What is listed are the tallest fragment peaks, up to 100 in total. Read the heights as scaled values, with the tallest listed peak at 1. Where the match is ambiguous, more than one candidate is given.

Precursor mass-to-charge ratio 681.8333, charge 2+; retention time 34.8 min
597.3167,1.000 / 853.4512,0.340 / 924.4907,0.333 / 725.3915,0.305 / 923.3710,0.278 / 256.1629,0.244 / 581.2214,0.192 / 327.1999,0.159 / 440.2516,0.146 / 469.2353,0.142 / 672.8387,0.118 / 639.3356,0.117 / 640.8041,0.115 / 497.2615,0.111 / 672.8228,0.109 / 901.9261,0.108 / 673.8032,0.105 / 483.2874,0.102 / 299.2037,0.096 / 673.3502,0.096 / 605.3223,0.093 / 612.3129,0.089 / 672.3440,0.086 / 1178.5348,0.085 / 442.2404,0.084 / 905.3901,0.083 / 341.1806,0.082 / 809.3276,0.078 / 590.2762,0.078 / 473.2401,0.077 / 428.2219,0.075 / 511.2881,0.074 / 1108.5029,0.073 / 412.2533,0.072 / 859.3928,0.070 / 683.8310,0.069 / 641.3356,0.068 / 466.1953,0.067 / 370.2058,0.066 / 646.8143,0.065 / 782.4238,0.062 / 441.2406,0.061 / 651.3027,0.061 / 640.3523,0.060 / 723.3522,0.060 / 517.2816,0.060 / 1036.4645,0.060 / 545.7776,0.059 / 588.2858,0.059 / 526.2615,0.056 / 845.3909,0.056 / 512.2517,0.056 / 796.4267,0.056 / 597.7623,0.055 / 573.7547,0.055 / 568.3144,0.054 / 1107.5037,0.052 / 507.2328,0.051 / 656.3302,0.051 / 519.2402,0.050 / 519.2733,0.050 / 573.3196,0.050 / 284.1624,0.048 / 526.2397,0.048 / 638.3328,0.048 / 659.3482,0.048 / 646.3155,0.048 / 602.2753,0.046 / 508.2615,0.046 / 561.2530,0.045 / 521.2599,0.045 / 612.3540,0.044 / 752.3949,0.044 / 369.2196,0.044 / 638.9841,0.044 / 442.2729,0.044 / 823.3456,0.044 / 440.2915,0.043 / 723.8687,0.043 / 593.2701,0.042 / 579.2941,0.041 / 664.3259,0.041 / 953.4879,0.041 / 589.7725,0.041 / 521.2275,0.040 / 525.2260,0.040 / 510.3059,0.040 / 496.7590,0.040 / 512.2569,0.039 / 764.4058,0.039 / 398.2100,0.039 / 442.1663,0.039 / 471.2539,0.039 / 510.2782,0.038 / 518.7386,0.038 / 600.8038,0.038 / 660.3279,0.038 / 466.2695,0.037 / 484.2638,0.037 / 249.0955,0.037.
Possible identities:
1) AIAALNEVDM[Oxidation]DGK, probability 0.99
Monoisotopic mass: 1361.6497 Da
Intensity explained: 18%
Backbone bonds with an ion: 8 of 12
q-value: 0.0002
Precursor neutral mass: 1361.652 Da
Residues the ladder does not order: E7-V8, M10-K13
Identified fragments: b3 = 256.1629, b4 = 327.1999, b5 = 440.2915, y4 = 466.1953, y9^2 = 518.7386, y5 = 581.2214, y11^2 = 589.7725, y12^2 = 646.3155, y12^2+i = 646.8143, p-H2O^2 = 672.8228, y7 = 809.3276, y8 = 923.3710, y9 = 1036.4645, y10 = 1107.5037, y11 = 1178.5348

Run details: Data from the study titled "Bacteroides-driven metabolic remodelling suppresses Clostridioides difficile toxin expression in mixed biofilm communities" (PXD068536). Organism: Phocaeicola dorei CL02T00C15. Recorded for this sample: strain: CL02T00C15; medium: SAB+ broth. The enzyme used for digestion was trypsin. MS/MS acquired on timsTOF Pro.